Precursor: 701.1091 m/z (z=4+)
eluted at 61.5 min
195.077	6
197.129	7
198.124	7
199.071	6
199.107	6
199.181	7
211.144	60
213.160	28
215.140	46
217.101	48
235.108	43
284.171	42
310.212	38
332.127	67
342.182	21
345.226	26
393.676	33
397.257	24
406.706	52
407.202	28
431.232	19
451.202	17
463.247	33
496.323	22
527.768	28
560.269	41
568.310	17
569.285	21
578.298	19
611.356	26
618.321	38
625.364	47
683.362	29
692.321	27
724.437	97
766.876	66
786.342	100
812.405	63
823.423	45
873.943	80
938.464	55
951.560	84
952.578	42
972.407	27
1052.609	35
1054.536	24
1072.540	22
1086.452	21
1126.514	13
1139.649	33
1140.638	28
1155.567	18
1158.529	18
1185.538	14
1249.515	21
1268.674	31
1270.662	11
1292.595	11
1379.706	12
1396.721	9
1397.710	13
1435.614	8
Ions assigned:
* 284.171 = y2 +HK
* 397.257 = y3 +L
* 496.323 = y4 +V
* 625.364 = y5 +E
* 724.437 = y6 +V
* 951.560 = y9 +GGI
* 1052.609 = y10 +T
* 1139.649 = y11 +S
* 1268.674 = y12 +E
* 1396.721 = y13 +Q
* 217.101 = b2 +IC
* 332.127 = b3 +D
* 1292.595 = b12
* 1379.706 = y13-17
* 568.310 = internal-PQTIQ
Suggested sequence: ICDFSNASKPQTIQESTGGIVEVLHK, probability 99%
PTMs: none
Formula: C121H197N33O41S
Mass error: +0.3 ppm
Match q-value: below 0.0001
Protein: Peroxisomal multifunctional enzyme type 2 (Hsd17b4, P51660)
Position in protein: 276-301
Species: Mus musculus
Measured neutral mass: 2800.407 Da

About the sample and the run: Sample: Mus musculus. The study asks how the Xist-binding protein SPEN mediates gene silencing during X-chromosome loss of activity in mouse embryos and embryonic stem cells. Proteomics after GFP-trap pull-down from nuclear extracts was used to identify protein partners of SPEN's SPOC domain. Recorded for this sample: material: nuclear extract; extract: GFP-trap immunoprecipitate. Protease for the digest: trypsin. Instrument used: Q Exactive HF-X. Fragmentation used: HCD.